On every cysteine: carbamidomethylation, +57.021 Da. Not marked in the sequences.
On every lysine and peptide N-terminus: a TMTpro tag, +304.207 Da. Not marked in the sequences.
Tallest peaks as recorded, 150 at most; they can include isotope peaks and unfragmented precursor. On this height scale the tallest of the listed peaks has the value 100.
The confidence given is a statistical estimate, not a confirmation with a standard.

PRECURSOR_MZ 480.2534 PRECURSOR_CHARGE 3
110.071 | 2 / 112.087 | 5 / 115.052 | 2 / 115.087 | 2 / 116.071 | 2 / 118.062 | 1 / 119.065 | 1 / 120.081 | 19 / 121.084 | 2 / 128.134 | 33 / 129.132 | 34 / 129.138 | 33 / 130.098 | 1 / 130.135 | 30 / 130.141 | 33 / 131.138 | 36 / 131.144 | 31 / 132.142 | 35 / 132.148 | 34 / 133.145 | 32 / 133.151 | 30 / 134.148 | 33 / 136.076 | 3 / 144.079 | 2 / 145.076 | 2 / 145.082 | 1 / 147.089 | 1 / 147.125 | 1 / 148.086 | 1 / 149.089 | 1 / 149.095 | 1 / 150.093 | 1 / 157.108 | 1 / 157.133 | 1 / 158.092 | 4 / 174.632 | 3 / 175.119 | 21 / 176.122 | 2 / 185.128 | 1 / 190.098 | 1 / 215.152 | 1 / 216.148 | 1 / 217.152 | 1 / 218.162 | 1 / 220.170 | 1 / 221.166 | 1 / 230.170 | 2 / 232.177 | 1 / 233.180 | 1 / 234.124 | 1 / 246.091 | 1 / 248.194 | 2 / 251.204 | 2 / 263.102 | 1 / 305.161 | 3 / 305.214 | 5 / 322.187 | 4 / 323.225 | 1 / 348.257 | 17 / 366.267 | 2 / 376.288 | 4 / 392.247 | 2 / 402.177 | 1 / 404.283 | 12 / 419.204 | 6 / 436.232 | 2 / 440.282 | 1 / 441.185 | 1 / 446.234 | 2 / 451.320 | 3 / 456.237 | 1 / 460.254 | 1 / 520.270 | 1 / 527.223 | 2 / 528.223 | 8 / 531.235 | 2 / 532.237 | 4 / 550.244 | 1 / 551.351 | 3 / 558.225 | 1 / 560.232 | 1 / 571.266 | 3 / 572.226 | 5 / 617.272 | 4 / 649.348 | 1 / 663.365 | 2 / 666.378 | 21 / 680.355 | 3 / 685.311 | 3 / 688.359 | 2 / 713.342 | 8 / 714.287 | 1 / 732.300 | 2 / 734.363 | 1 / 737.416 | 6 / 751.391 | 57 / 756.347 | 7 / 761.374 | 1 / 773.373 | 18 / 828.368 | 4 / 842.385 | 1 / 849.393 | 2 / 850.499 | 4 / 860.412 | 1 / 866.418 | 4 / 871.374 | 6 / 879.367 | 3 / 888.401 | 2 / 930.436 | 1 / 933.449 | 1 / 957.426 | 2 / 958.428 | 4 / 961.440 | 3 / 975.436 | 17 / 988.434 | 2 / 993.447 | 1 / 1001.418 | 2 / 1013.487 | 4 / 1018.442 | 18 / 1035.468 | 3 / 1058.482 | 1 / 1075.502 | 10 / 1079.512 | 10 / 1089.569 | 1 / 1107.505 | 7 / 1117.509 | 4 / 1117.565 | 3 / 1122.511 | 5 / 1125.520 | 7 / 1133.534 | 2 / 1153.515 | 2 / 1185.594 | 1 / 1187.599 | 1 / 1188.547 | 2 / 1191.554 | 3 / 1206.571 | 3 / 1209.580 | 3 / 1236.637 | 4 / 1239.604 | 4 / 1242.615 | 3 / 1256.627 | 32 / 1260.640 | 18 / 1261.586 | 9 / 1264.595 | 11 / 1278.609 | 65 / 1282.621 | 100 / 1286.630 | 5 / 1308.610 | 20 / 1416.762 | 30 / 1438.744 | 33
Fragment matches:
mz,ion
112.09,R-NH3 immonium
120.08,F immonium
121.08,F immonium M+1
128.13,reporter
129.13,reporter
129.14,reporter
130.14,reporter
130.14,reporter
131.14,reporter
131.14,reporter
132.14,reporter
132.15,reporter
133.15,reporter
133.15,reporter
134.15,reporter
157.11,y1-H2O
158.09,y1-NH3
175.12,y1
176.12,y1 M+1
305.16,y2-NH3
305.21,tag ion
322.19,y2
376.29,a1
404.28,b1
419.20,y3-NH3
436.23,y3
550.24,y4-NH3
551.35,b2
680.36,y5
688.36,b3
734.36,y6-NH3
751.39,y6
871.37,y7-NH3
888.40,y7
1018.44,y8-NH3
1035.47,y8
1089.57,a7
1117.57,b7
1438.74,p
Possible identities:
1) VFDAIMNFR plus a sodium ion in place of a proton (+21.982 Da), site not determined - 90%
Protein match: Elongation factor 2 (Eef2, P05197)
Location: 300-308
Taxon: Rattus norvegicus

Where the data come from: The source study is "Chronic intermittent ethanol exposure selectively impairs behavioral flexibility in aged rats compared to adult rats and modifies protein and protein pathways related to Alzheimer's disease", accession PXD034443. The sample is from Rattus norvegicus. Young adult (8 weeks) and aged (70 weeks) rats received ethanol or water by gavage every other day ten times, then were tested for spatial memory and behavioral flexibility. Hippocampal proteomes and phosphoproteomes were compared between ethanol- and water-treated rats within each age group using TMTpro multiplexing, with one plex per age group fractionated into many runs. Sample details: material: hippocampus; time: aged (70 weeks old at start); tmt mix: ethanol gavage and water gavage rats; fraction: 20. Protease: trypsin. Acquisition was done on Q Exactive HF.